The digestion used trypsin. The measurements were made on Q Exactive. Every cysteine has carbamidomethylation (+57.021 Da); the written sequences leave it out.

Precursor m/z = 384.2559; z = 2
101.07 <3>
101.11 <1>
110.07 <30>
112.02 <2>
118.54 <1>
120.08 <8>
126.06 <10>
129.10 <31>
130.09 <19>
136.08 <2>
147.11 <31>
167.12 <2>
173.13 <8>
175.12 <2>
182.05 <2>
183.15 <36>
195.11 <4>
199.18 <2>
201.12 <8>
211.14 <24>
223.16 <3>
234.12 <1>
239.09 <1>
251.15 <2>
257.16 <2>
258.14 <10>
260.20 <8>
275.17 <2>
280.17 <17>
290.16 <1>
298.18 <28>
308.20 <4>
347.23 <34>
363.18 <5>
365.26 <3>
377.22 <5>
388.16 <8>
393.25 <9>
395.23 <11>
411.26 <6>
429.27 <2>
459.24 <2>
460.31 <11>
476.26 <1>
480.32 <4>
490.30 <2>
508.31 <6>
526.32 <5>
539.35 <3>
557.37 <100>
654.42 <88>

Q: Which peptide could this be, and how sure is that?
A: IPPLSLK, 0.99

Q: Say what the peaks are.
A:
ion	m/z
imm K	101.11
y1-18	129.10
y1-17	130.09
y1	147.11
internal PP-28	167.12
internal LS-28	173.13
a2	183.15
internal PP	195.11
internal LS	201.12
b2	211.14
y2	260.20
internal PLS-18	280.17
internal PLS	298.18
b3	308.20
y3	347.23
internal PPLS	395.23
internal PLSL	411.26
y4	460.31
a5	480.32
b5-18	490.30
b5	508.31
y5-18	539.35
y5	557.37
y6	654.42